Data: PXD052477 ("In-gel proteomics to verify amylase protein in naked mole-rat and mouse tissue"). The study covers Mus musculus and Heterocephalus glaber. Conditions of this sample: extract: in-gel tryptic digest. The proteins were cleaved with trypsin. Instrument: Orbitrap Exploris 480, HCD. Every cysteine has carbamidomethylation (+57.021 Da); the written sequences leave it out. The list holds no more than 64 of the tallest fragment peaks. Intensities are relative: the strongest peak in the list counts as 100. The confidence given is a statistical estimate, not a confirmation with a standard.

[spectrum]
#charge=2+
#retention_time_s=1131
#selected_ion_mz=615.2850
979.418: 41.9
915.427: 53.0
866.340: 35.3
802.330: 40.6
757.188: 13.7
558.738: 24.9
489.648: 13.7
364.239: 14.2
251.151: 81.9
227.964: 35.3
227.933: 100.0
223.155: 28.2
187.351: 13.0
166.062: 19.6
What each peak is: y8 866.340, y9 +L 979.418, y10++ +H 558.738, b2 +LH 251.151, b3 +L 364.239, a2 223.155
Peptide matches:
1) LHLGGEGDM(ox)ER: 90%
PTMs: oxidation on M9
Molecular formula: C49H80N16O19S
Mass error: +3.9 ppm
Matched intensity: 44%
Bonds covered: 3 of 10
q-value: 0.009
Organism: Heterocephalus glaber
Residues whose order the peaks leave open: G4-R11